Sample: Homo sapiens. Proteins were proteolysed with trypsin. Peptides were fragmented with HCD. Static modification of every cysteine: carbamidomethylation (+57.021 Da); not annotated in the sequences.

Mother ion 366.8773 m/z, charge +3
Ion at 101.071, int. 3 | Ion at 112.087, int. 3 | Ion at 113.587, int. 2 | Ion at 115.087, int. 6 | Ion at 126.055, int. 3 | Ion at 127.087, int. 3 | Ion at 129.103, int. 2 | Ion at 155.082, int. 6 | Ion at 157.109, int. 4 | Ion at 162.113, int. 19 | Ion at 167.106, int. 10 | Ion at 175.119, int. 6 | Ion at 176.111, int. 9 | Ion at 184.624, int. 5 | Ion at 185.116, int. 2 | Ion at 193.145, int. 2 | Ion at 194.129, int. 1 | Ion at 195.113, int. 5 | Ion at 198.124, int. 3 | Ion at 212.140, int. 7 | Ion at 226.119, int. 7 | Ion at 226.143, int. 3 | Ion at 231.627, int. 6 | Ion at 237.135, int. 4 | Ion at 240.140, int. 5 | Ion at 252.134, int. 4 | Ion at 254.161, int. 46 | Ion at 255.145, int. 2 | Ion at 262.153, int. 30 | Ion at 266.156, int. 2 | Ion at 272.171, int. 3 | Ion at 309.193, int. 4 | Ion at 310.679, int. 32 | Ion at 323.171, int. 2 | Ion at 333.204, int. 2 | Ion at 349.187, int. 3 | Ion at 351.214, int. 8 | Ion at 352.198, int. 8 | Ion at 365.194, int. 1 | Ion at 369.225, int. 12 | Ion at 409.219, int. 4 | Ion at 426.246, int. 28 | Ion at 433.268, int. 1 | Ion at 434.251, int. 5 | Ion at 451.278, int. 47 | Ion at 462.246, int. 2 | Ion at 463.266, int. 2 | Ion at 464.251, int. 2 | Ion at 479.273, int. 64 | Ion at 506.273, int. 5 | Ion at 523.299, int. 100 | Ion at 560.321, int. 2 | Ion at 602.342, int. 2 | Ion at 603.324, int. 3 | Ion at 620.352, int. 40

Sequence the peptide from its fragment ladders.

Precursor m/z = 366.8773, charge = 3+, neutral mass = 1097.610 Da.

y series | from C-terminus | start H2O + H+ (19.018):
y1 175.119: +156.101 = R
y2 272.171: +97.052 = P
y3 369.225: +97.054 = P
y4 426.246: +57.021 = G
y5 523.299: +97.053 = P
y6 620.352: +97.053 = P
Taking the last y ion from MH+ leaves 478.27 = a gap of unknown composition

b series from the N-terminal end, starting value H+ (1.007):
b2 254.161: +253.154 = tentatively P + R, order unknown
b3 351.214: +97.053 = P
b4 479.273: +128.059 = Q

Combined: (253.154 Da)PQPPGPPR. These steps give only the mass of each gap.

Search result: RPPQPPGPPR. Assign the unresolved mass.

253.154 Da is RP, whose residues add up to 253.154.
Whole peptide: calculated 1097.609 Da, measured 1097.610.

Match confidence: confident
Assigned peaks:
101.071  imm Q
112.087  imm R-NH3
127.087  PG-CO internal
155.082  PG internal
157.109  y1-H2O+
167.106  b3-H2O++
175.119  y1+
176.111  b3++
185.116  y3++
195.113  PP internal
198.124  PQ-CO internal
226.119  PQ internal
231.627  b4-NH3++
237.135  b2-NH3+
240.140  b4++
252.134  PPG internal
254.161  b2+
255.145  y2-NH3+
262.153  y5++
272.171  y2+
310.679  y6++
323.171  PPQ internal
333.204  b3-H2O+
349.187  PPGP internal
351.214  b3+
352.198  y3-NH3+
369.225  y3+
409.219  y4-NH3+
426.246  y4+
451.278  a4+
462.246  b4-NH3+
479.273  b4+
506.273  y5-NH3+
523.299  y5+
603.324  y6-NH3+
620.352  y6+